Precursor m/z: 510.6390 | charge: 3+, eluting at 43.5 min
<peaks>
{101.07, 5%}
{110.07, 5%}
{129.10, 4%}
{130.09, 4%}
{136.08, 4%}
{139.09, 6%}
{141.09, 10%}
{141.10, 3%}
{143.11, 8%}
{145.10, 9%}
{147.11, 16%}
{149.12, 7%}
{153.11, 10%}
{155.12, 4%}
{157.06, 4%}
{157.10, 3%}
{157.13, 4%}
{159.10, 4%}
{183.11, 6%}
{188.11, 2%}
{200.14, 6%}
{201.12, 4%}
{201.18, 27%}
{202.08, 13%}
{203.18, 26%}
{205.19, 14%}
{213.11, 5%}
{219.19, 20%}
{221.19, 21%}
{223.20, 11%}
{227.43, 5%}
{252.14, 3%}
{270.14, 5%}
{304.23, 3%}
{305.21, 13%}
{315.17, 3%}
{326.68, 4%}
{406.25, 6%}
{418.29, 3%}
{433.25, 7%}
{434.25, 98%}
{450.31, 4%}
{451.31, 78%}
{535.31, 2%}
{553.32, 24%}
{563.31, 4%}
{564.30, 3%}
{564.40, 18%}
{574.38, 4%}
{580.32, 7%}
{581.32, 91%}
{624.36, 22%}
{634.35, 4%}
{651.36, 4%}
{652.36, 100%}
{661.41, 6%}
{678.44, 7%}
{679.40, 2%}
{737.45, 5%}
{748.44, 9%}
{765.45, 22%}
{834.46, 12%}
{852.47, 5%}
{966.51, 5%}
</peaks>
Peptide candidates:
1. (+304.21)-EFALSNLK(+304.21) - almost certain
Modified residues: an iTRAQ 8-plex tag on the N-terminus and an iTRAQ 8-plex tag on K8 | Chemical formula: C56[13C]14H116N16[15N]2O19 | Mass error: -8.0 ppm | Backbone bonds with an ion: 7 of 7 | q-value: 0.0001 | Observed mass: 1528.895 Da | Residues whose order the peaks leave open: none
Peaks accounted for:
ion	m/z
internal-SN	202.08
intact tag	305.21
internal-LSN	315.17
a(1)	406.25
b(1)	434.25
y(1)	451.31
a(2)	553.32
b(2)-H2O	563.31
y(2)	564.40
b(2)	581.32
a(3)	624.36
b(3)-H2O	634.35
b(3)	652.36
y(3)-NH3	661.41
y(3)	678.44
a(4)	737.45
y(4)-NH3	748.44
b(4)	765.45
b(5)-H2O	834.46
b(5)	852.47
b(6)	966.51

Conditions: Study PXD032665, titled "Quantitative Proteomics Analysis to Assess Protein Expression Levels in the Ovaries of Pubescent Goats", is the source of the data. This one is from Capra hircus. Recorded for this sample: strain: Anhui white goat; material: ovary; itraq mix: prepubertal and pubertal ovaries. Digestion of the proteins employed trypsin. Recorded on Q Exactive HF.